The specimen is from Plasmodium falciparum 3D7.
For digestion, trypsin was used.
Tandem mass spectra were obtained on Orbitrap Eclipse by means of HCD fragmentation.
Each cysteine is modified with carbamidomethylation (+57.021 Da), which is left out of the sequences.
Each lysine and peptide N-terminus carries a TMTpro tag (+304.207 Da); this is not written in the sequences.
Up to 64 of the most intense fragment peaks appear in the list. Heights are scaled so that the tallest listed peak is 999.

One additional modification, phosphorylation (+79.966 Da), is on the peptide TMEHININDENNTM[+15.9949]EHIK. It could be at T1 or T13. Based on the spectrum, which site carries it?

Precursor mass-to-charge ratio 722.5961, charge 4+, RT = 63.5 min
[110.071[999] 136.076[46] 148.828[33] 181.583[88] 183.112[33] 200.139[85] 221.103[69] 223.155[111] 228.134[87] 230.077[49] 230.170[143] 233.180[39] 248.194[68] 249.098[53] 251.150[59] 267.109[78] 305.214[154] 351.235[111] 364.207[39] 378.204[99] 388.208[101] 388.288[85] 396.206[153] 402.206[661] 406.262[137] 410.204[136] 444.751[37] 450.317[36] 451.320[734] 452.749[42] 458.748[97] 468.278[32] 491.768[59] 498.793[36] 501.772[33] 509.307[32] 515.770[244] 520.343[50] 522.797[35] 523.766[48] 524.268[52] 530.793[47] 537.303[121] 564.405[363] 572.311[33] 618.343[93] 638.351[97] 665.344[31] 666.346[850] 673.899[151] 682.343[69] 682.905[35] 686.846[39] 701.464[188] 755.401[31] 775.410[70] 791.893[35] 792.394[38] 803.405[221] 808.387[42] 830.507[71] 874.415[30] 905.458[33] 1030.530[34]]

TMEHININDENNT[+79.9663]M[+15.9949]EHIK, with T13 as the site. Take b(4)++ at 402.206, b(6)++ at 515.770 and b(3)+ at 666.346: this evidence fits T13 and not T1.

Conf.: high, 99%
Fragment annotation: 110.071: Imm-H; 200.139: int(IN-CO); 223.155: int(HI-CO); 228.134: int(IN); 230.077: int(ND); 249.098: int(EH-H2O); 251.150: int(HI); 267.109: int(EH); 305.214: cleaved tag; 351.235: y(3)++; 402.206: b(4)++; 406.262: b(1)+; 451.320: y(1)+; 458.748: b(5)++; 509.307: a(2)+; 515.770: b(6)++; 530.793: y(6)-H3PO4++; 537.303: b(2)+; 564.405: y(2)+; 572.311: b(7)++; 638.351: a(3)+; 666.346: b(3)+; 686.846: b(9)++; 701.464: y(3)+; 775.410: a(4)+; 803.405: b(4)+; 808.387: b(11)++; 830.507: y(4)+; 1030.530: b(6)+